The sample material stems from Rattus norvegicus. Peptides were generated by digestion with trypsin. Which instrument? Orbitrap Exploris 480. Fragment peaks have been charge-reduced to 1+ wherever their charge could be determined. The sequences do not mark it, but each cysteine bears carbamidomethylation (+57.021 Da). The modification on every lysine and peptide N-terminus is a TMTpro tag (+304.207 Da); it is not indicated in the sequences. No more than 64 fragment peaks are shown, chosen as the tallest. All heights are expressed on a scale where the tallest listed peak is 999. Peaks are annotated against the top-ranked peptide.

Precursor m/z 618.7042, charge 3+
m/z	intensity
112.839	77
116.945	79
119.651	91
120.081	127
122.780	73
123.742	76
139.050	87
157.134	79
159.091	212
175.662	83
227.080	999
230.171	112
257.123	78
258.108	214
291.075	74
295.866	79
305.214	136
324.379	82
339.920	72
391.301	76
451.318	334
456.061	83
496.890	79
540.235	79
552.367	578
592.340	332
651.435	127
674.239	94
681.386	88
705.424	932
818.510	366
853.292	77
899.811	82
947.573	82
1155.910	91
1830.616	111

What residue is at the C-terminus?
That is lysine (K).

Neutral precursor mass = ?
The expression (m/z − 1.00728) × 3 evaluates to 1853.091 Da.

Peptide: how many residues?
10 residues long.

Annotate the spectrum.
451.32 = y1, 552.37 = y2, 651.44 = y3, 592.34 = b2, 705.42 = b3, 818.51 = b4, 258.11 = int. QE, 159.09 = immonium W, 305.21 = whole tag

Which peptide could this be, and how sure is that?
WTLLQEQVTK, probability 0.99

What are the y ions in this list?
y1, y2 and y3.

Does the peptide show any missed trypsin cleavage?
Missed cleavages: none.

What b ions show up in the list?
b2, b3 and b4.